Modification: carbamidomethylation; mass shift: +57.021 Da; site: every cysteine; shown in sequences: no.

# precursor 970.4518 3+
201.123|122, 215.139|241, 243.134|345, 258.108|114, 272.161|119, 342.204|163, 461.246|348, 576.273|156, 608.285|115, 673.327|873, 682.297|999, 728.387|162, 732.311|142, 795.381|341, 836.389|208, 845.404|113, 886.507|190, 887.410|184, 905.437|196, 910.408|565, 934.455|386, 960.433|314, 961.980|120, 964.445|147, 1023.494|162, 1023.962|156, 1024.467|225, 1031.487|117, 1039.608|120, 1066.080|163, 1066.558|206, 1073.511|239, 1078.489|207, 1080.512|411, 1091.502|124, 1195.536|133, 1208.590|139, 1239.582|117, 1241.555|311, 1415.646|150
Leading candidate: IEVPDDQYILDAAEEQGIDLPYSCR
Conf.: 0.90
Alternative assignments: -
Chemical formula: C126H193N31O46S | Matched intensity: 42% | Cleavages seen: 9 of 24 | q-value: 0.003
Fragment matches:
y5: 682.297
y6 +L: 795.381
y7 +D: 910.408
y8 +I: 1023.494
y9 +G: 1080.512
b2 +IE: 243.134
b3 +V: 342.204
b8: 960.433
b9 +I: 1073.511
a2: 215.139
precursor-H2O+++: 964.445
internal EQ: 258.108

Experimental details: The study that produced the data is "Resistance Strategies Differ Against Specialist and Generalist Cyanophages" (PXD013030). enzyme=trypsin. These are HCD spectra acquired on Q Exactive.